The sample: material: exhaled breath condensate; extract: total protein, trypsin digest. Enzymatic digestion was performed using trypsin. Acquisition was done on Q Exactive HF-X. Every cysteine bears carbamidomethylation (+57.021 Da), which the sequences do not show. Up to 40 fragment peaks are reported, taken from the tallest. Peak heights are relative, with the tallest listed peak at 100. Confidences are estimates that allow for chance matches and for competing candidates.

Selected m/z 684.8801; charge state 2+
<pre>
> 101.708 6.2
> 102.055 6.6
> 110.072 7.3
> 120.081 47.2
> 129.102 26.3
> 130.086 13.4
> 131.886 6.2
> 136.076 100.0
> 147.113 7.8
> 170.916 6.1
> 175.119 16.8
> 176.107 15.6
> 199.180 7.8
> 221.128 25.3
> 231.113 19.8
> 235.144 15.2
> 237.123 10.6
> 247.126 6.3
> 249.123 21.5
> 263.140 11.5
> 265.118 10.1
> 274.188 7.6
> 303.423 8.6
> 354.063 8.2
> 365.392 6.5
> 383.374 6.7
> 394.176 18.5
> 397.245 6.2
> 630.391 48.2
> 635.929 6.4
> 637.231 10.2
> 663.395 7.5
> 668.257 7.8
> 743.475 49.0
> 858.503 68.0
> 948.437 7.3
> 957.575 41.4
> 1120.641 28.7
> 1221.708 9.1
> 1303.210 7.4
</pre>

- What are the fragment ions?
  175.12 is y1 +R, 274.19 is y2 +V, 630.39 is y6, 743.48 is y7 +L, 858.50 is y8 +D, 957.58 is y9 +V, 1120.64 is y10 +Y, 249.12 is b2 +FT, 231.11 is b2-H2O, 394.18 is b3-H2O, 221.13 is a2, 235.14 is internal YV-CO, 237.12 is internal TY-CO, 263.14 is internal YV, 265.12 is internal TY, 120.08 is imm F, 136.08 is imm Y

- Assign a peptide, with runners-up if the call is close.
  FTYVDLGSVLVR - confident

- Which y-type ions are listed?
  y1, y2, y6, y7, y8, y9 and y10.

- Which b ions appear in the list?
  b2.